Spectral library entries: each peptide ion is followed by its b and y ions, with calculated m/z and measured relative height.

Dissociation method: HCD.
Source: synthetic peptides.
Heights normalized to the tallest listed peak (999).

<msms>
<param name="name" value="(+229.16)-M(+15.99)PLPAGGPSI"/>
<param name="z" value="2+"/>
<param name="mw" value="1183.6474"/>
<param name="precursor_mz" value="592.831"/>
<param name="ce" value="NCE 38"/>
<mz>132.102 219.134 316.187 373.208 377.206 430.230 474.258 501.267 587.342 598.320 684.395 755.432 812.454 869.475</mz>
<intensity>40 220 659 90 709 50 80 10 999 80 30 270 290 839</intensity>
<annotation>"y1" "y2" "y3" "y4" "b1" "y5" "b2" "y6" "b3" "y7" "b4" "b5" "b6" "b7"</annotation>
</msms>

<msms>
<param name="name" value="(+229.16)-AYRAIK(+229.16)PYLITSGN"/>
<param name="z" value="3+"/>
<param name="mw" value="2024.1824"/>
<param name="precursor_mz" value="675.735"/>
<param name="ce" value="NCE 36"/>
<mz>133.061 190.082 277.114 301.207 310.690 346.208 378.162 581.379 620.372 629.905 667.898 691.409 703.416 711.437 767.979 804.493 824.521 875.045 918.561</mz>
<intensity>303 91 91 61 91 61 61 242 61 30 333 61 182 545 999 30 454 151 30</intensity>
<annotation>"y1" "y2" "y3" "b1" "b3^2" "b4^2" "y4" "b6^2" "b3" "b7^2" "y10^2" "b4" "y11^2" "b8^2" "b9^2" "b5" "b10^2" "b11^2" "b12^2"</annotation>
</msms>

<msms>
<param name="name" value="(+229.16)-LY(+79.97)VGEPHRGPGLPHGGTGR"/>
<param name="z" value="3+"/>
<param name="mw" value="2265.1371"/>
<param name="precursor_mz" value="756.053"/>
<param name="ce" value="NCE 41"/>
<mz>175.119 232.140 343.254 390.210 447.231 581.315 584.290 586.284 649.845 681.343 685.352 698.371 736.866 742.374 793.408 794.427 841.935 851.448 871.416 948.501 962.452 1005.522</mz>
<intensity>619 140 420 110 390 190 130 470 80 839 290 999 190 270 280 210 100 110 809 360 90 839</intensity>
<annotation>"y1" "y2" "b1" "y4" "y5" "y12^2" "y6" "b2" "y13^2" "y7" "b3" "y14^2" "b11^2" "b4" "b12^2" "y8" "b13^2" "y9" "b5" "y10" "y18^2" "y11"</annotation>
</msms>

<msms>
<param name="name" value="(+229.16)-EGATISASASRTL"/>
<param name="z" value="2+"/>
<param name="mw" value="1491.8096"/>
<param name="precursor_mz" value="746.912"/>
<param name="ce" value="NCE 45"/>
<mz>132.102 233.150 359.213 389.251 416.234 476.283 487.271 588.319 701.403 788.435 792.421 859.472 905.505 946.504 1134.611</mz>
<intensity>40 180 420 60 360 50 599 999 330 350 160 170 100 140 190</intensity>
<annotation>"y1" "y2" "b1" "y3" "b2" "y4" "b3" "b4" "b5" "b6" "y8" "b7" "y9" "b8" "y12"</annotation>
</msms>

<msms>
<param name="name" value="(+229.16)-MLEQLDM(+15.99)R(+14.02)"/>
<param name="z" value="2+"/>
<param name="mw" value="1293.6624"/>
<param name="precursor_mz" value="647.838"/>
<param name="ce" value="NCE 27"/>
<mz>189.135 336.170 361.211 474.295 603.337 692.340 731.396 821.382 844.480 934.466 959.507 1106.542</mz>
<intensity>60 999 100 50 110 30 50 10 30 20 589 10</intensity>
<annotation>"y1" "y2" "b1" "b2" "b3" "y5" "b4" "y6" "b5" "y7" "b6" "b7"</annotation>
</msms>

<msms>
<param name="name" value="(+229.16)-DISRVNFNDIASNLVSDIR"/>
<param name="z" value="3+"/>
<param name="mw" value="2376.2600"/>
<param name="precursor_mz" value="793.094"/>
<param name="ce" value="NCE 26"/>
<mz>175.119 288.203 345.197 458.281 531.301 588.322 589.330 645.836 702.378 737.896 781.412 816.457 838.434 838.934 894.976 903.489 944.510 974.527 1017.042 1045.539 1087.611 1102.081</mz>
<intensity>50 999 30 10 10 30 30 440 90 60 30 10 40 40 60 30 40 40 20 639 110 10</intensity>
<annotation>"y1" "y2" "b1" "b2" "b7^2" "b8^2" "y5" "b9^2" "b10^2" "b11^2" "b12^2" "y7" "b13^2" "y15^2" "b14^2" "y8" "b15^2" "y9" "y18^2" "b17^2" "y10" "b18^2"</annotation>
</msms>

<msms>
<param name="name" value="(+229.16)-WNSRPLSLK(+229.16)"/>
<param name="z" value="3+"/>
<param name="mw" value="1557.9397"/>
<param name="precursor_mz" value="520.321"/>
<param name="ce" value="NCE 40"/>
<mz>376.276 387.216 393.768 416.250 435.743 471.819 489.360 492.285 515.335 530.292 535.801 572.356 576.392 592.343 617.324 689.476 773.426 786.529 1070.594 1143.705 1183.678</mz>
<intensity>719 360 60 310 20 40 400 30 70 480 80 190 999 50 360 280 50 919 20 20 20</intensity>
<annotation>"y1" "b4^2" "y5^2" "b1" "b5^2" "y6^2" "y2" "b6^2" "y7^2" "b2" "b7^2" "y8^2" "y3" "b8^2" "b3" "y4" "b4" "y5" "b7" "y8" "b8"</annotation>
</msms>

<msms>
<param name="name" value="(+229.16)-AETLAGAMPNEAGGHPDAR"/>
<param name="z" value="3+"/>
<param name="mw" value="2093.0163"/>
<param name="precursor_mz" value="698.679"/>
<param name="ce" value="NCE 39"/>
<mz>175.119 246.156 298.151 301.207 355.172 361.183 390.691 430.250 455.212 458.236 512.234 531.298 560.760 595.295 644.382 652.316 709.338 715.419 772.440 780.375 843.477 909.417 974.518 1023.460 1120.513</mz>
<intensity>100 999 30 70 20 20 30 130 10 240 20 250 50 40 280 40 170 150 519 170 430 60 90 60 180</intensity>
<annotation>"y1" "y2" "y5^2" "b1" "y7^2" "y3" "y8^2" "b2" "y9^2" "y4" "y10^2" "b3" "y11^2" "y5" "b4" "y6" "y7" "b5" "b6" "y8" "b7" "y9" "b8" "y10" "y11"</annotation>
</msms>

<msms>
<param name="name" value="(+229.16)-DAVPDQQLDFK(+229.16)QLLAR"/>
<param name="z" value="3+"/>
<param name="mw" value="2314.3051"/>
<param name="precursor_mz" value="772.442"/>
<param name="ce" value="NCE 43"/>
<mz>175.119 246.156 345.197 359.240 416.234 472.324 479.324 515.303 552.858 600.383 610.372 666.914 727.382 794.972 852.486 855.441 858.472 901.012 922.501 957.641 983.500 1104.709 1211.611 1219.736 1332.820 1801.017</mz>
<intensity>310 60 559 50 999 60 20 869 230 60 20 20 210 40 10 50 20 70 20 20 30 60 20 40 20 10</intensity>
<annotation>"y1" "y2" "b1" "y3" "b2" "y4" "y6^2" "b3" "y7^2" "y5" "y8^2" "y9^2" "b5" "y11^2" "y12^2" "b6" "b11^2" "y13^2" "b12^2" "y6" "b7" "y7" "b9" "y8" "y9" "y13"</annotation>
</msms>

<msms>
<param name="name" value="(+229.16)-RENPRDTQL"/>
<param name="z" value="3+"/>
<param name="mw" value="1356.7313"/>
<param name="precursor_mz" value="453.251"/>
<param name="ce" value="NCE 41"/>
<mz>132.102 193.639 258.161 315.182 363.708 386.271 441.759 499.272 515.314 549.796 726.410 729.389</mz>
<intensity>892 321 178 963 143 143 214 357 392 999 357 214</intensity>
<annotation>"y1" "b1^2" "b2^2" "b3^2" "b4^2" "b1" "b5^2" "b6^2" "b2" "b7^2" "b4" "y6"</annotation>
</msms>

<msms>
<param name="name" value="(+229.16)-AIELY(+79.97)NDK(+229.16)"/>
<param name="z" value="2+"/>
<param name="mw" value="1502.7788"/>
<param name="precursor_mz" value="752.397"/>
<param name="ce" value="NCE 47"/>
<mz>301.207 376.276 414.291 491.303 543.334 602.297 605.346 656.418 899.448 961.459 1128.518</mz>
<intensity>999 569 370 90 589 70 100 160 20 20 20</intensity>
<annotation>"b1" "y1" "b2" "y2" "b3" "y7^2" "y3" "b4" "b5" "y5" "b7"</annotation>
</msms>

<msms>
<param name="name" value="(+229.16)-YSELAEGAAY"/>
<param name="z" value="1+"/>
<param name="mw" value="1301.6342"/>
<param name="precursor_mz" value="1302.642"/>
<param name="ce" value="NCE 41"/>
<mz>182.081 253.118 393.234 480.266 609.308 722.392 793.429 922.472 979.493</mz>
<intensity>20 10 390 430 999 340 170 80 60</intensity>
<annotation>"y1" "y2" "b1" "b2" "b3" "b4" "b5" "b6" "b7"</annotation>
</msms>

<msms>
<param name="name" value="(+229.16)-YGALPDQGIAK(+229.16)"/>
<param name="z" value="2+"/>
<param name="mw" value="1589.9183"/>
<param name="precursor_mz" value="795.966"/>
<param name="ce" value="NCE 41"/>
<mz>376.276 393.234 447.313 450.255 521.292 560.397 617.418 634.376 745.477 846.456 860.504 957.557 974.514 1031.536 1070.641 1144.620 1198.699</mz>
<intensity>350 250 370 569 999 70 130 330 110 110 30 160 20 40 10 10 10</intensity>
<annotation>"y1" "b1" "y2" "b2" "b3" "y3" "y4" "b4" "y5" "b6" "y6" "y7" "b7" "b8" "y8" "b9" "y10"</annotation>
</msms>